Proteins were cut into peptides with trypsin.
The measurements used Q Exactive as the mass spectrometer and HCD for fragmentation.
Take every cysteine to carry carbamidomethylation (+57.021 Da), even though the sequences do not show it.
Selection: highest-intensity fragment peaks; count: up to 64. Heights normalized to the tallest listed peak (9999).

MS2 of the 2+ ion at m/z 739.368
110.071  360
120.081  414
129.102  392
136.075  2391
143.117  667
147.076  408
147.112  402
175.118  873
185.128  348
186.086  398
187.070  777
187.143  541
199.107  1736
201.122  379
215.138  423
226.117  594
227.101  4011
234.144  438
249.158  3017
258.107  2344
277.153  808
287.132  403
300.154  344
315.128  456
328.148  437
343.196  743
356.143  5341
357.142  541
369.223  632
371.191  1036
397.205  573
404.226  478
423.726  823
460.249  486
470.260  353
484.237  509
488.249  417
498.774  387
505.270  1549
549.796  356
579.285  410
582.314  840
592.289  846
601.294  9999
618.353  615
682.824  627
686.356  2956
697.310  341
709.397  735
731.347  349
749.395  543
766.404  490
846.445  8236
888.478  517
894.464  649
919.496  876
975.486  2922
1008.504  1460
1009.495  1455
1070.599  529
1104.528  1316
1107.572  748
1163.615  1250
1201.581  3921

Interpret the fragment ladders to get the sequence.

Precursor record: m/z 739.368 | charge 2+ | neutral mass 1476.721 Da.

The y series goes from the C-terminus, and its starting value is water plus a proton (19.018):
y1 175.118: +156.100 = R
y3 404.226: +229.108 = perhaps Q + T (order unknown)
y4 505.270: +101.044 = T
y5 618.353: +113.083 = L/I
y6 749.395: +131.042 = M
y7 846.445: +97.050 = P
y8 975.486: +129.041 = E
y9 1104.528: +129.042 = a mass that would fit E
y10 1201.581: +97.053 = P
From the final y ion to the full peptide (MH+): 276.15 = perhaps L/I + Y (order unknown)

What the steps support is [276.15]P[129.042]EPMLT[229.108]R; they leave the rest open. L is written for L/I.

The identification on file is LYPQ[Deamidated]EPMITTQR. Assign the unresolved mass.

- LY: calculated 276.147, observed 276.15
- Q[Deamidated]: calculated 129.043, observed 129.042
- TQ: calculated 229.106, observed 229.108
The whole peptide comes to 1476.728 Da, against 1476.721 measured.

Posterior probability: 99%
Peak labels: 601.29 y10++, 846.45 y7, 356.14 int(PQ[Deamidated]E), 227.10 int(PQ[Deamidated]), 1201.58 y10, 249.16 a2, 975.49 y8, 136.08 Imm-Y, 199.11 int(PQ[Deamidated]-CO), 505.27 y4, 1104.53 y9, 175.12 y1, 592.29 y10-H2O++, 423.73 y7++, 277.15 b2, 682.82 y11++, 618.35 y5, 749.40 y6, 187.14 int(IT-CO), 404.23 y3, 215.14 int(IT), 488.25 y8++